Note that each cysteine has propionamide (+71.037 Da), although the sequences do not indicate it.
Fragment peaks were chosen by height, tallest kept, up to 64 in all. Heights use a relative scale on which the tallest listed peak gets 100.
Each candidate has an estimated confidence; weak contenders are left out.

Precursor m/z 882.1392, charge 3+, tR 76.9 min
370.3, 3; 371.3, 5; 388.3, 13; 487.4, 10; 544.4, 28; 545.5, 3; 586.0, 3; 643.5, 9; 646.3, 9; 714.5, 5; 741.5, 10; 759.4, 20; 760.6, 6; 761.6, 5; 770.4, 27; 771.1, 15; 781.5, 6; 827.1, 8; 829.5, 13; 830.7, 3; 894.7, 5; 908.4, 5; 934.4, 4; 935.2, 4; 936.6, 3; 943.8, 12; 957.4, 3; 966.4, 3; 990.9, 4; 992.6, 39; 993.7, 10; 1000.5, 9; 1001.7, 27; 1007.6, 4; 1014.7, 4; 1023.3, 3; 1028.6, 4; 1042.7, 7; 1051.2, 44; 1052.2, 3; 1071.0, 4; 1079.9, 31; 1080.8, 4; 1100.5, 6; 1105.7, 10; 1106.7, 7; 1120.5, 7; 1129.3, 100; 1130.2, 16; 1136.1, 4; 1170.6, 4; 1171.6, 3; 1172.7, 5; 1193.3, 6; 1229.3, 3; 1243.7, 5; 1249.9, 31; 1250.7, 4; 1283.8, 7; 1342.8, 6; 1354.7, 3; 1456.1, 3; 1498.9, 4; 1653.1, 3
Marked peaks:
y3 +QIK: 388.3
y4 +V: 487.4
y5 +G: 544.4
y6 +V: 643.5
y7 +A: 714.5
y8 +D: 829.5
y9 +Y: 992.6
y10 +I: 1105.7
y19 2+: 943.8
b7: 646.3
b8 +L: 759.4
b11 +PTA: 1028.6
b13 +AA: 1170.6
b13 2+: 586.0
b14 +I: 1283.8
b15 +A: 1354.7
b17 2+ +NA: 770.4
b18 2+ +I: 827.1
b21 2+ +YDA: 1001.7
b22 2+ +V: 1051.2
b23 2+ +G: 1079.9
b24 2+ +V: 1129.3
b25 2+ +Q: 1193.3
b26 2+ +I: 1249.9
y3-H2O: 370.3
y3-NH3: 371.3
b8-H2O: 741.5
y20 2+ or a11: 1000.5
y5 iso1: 545.5
b8 iso1: 760.6
y8 iso1: 830.7
y9 iso1: 993.7
y10 iso1: 1106.7
b13 iso1: 1171.6
Proposed sequence: GMGEASLLPTAAAIANAIYDAVGVQIK [secure]
Modifications: none; Elemental formula: C117H194N30O37S; Mass error: +0.6 ppm; Bonds covered: 16 of 26; Residues the ladder does not order: G1-L7, P9-A11, N16-A17

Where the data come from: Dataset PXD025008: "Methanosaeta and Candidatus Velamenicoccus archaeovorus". Sample details: run type: fraction series; organism: Methanosaeta and Candidatus Velamenicoccus archaeovorus (enrichment culture); material: cells; medium: methanogenic medium with limonene as carbon source; extract: 10 000 S pellet (10kS cells); fraction: gel slice 04. Protein cleavage by trypsin. The measurements used LTQ Orbitrap Velos as the mass spectrometer and CID for fragmentation. MS2 resolution: low (0.5 m/z tolerance).